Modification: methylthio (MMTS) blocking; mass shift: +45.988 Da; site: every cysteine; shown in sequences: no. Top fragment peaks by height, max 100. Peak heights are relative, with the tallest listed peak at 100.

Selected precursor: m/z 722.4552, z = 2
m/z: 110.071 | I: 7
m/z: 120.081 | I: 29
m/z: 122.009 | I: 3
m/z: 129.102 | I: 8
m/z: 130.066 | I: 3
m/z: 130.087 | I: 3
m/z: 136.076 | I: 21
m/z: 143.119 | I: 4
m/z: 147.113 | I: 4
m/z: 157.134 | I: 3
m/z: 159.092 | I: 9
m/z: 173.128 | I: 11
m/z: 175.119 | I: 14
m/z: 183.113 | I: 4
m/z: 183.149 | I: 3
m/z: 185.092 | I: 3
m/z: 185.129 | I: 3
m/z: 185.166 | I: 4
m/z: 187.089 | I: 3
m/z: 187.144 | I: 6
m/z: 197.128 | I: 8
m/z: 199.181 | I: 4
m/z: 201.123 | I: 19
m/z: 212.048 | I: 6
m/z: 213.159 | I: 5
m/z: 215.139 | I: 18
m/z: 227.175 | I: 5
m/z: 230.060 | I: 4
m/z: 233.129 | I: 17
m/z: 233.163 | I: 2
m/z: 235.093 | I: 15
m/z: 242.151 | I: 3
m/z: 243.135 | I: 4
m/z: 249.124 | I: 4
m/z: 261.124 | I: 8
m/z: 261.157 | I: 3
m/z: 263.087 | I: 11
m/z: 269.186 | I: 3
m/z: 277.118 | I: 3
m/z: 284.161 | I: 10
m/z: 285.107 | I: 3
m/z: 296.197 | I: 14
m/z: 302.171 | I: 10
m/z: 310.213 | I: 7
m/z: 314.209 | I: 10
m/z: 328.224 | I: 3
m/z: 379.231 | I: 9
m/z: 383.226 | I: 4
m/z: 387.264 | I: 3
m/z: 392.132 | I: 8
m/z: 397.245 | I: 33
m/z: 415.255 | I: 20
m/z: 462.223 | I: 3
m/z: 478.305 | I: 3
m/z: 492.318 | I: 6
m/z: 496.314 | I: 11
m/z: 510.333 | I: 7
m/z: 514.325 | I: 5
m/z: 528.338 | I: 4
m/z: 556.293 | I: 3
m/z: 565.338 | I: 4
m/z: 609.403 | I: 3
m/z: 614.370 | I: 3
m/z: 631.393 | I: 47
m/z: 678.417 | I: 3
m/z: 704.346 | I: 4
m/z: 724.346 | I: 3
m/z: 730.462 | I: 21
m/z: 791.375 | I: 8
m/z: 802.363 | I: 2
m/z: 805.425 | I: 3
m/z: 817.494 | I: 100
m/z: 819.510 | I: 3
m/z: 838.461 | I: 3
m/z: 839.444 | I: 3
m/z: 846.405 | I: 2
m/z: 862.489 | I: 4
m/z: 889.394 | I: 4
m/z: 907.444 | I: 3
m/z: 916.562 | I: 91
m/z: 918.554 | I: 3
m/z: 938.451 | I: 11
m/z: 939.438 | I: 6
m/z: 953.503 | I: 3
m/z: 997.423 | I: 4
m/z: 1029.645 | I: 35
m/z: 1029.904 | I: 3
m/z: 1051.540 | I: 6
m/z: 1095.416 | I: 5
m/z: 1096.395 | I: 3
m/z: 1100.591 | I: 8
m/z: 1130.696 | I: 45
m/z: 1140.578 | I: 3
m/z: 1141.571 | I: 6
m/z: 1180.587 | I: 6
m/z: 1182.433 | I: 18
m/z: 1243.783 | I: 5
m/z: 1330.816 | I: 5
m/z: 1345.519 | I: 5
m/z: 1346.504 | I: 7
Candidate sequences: {"ISITLVSVPFLVR": "99%"}
Modified residues: none
Precursor mass error: +6.8 ppm
Intensity explained: 62%
Assigned peaks: 120.08 = imm(F), 173.13 = a2, 175.12 = y1, 183.11 = b2-H2O, 185.17 = internal LV-CO, 187.14 = internal IT-CO, 197.13 = internal VP, 201.12 = b2, 213.16 = internal LV, 215.14 = internal IT, 284.16 = internal SVP, 296.20 = b3-H2O, 302.17 = internal SIT, 310.21 = internal ITL-H2O, 314.21 = b3, 328.22 = internal ITL, 383.23 = internal VSVP, 387.26 = a4, 397.25 = b4-H2O, 415.26 = b4, 510.33 = b5-H2O, 528.34 = b5, 609.40 = b6-H2O, 614.37 = y5-NH3, 631.39 = y5, 730.46 = y6, 817.49 = y7, 916.56 = y8, 1029.65 = y9, 1130.70 = y10, 1243.78 = y11, 1330.82 = y12

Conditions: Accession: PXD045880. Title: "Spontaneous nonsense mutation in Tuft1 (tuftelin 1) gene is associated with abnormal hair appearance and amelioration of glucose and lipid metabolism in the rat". Sample source (organism): Rattus norvegicus. Sample details: strain: BXH6 recombinant inbred; material: liver; genotype: Tuft1 nonsense mutant. Cleavage enzyme: trypsin. MS instrument: Orbitrap Exploris 480 | fragmentation: HCD.